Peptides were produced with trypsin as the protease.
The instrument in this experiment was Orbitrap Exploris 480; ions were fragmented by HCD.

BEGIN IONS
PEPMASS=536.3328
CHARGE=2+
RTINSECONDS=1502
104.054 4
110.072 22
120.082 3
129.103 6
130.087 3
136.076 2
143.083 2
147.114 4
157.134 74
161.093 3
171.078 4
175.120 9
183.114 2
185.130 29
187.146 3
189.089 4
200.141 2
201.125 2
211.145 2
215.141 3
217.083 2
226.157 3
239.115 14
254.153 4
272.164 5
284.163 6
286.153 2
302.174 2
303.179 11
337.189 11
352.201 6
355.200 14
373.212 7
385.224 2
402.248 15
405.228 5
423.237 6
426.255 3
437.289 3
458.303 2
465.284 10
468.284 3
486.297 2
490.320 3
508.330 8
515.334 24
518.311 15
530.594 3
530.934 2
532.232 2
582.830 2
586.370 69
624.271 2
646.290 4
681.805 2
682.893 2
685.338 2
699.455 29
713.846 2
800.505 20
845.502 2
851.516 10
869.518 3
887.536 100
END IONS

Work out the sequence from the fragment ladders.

The neutral mass of the precursor (m/z 536.3328, 2+) is 1070.651 Da.

y ions, from the C-terminus, starting at water plus a proton (19.018):
y1 175.120: +156.102 = R
y(n) 303.179: +128.059 = a gap that could be Q, or A + G
y(n) 402.248: +99.069 = V
y(n) 515.334: +113.086 = L/I
y(n) 586.370: +71.036 = A
y(n) 699.455: +113.085 = L/I
y(n) 800.505: +101.050 = T
y(n) 887.536: +87.031 = S
Whole peptide (MH+) minus the last y ion: 184.12 = a gap that could be A + L/I

b series read N-terminus first; origin at a proton (1.007):
b2 185.130: +184.123 = a gap that could be A + L/I
b3 272.164: +87.034 = S
b4 373.212: +101.048 = T
b5 486.297: +113.085 = L/I

Together the steps give [gap 184.123]STLALV[gap 128.059]R, with each open stretch written as its mass. Leu and Ile weigh the same, so both are written L.

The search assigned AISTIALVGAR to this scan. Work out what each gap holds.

184.123 Da is AI, whose residues add up to 184.121.
128.059 Da is GA, whose residues add up to 128.059.
Its calculated mass is 1070.645 Da, and the precursor gives 1070.651.

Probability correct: 99%
Peak annotations: 157.13 (a2); 161.09 (ST-CO internal); 171.08 (ST-H2O internal); 175.12 (y1); 183.11 (IS-H2O internal); 185.13 (b2); 187.15 (TI-CO internal); 189.09 (ST internal); 201.13 (IS internal); 215.14 (TI internal); 254.15 (b3-H2O); 272.16 (b3); 284.16 (IST-H2O internal); 286.15 (y3-NH3); 302.17 (IST internal); 303.18 (y3); 355.20 (b4-H2O); 373.21 (b4); 385.22 (y4-NH3); 402.25 (y4); 458.30 (a5); 468.28 (b5-H2O); 486.30 (b5); 515.33 (y5); 586.37 (y6); 699.46 (y7); 800.51 (y8); 887.54 (y9)